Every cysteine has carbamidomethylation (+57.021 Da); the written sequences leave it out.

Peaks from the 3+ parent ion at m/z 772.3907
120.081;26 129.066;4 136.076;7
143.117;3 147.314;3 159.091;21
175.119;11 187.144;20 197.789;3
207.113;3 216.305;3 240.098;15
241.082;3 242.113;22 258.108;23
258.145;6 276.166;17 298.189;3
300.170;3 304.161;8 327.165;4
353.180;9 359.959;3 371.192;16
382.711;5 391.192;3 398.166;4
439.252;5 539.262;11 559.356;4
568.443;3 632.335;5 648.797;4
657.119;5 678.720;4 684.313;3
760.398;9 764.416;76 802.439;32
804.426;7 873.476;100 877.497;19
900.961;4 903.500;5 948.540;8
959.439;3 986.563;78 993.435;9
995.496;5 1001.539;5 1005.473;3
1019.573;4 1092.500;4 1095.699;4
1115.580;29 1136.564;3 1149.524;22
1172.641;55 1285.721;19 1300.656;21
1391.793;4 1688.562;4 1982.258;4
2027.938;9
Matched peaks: Imm-F (120.081), Imm-Y (136.076), y1 (175.119), b4 (327.165), y6^2 (382.711), y7^2 (439.252), b12^2 (648.797), b13^2 (684.313), y6 (764.416), y7 (877.497), y8 (948.540), b9 (993.435), y9 (1019.573), b10 (1092.500), b11 (1149.524)
Match: [Acetyl]-AGGVMDKEYVGFAALPNQLHR
Estimated confidence: fairly high
Elemental formula: C103H159N29O30S | Error: -1.1 ppm | Explained intensity: 25% | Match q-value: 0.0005 | Protein's organism: Homo sapiens | Order not shown by the fragments: A1-V4, M5-Y9, P16-H20

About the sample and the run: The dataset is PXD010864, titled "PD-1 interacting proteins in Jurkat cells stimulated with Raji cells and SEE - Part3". Species: Homo sapiens. For digestion, trypsin was used. The instrument in this experiment was Orbitrap Fusion Lumos. Charge deconvolution was applied to those fragments whose charge was readable.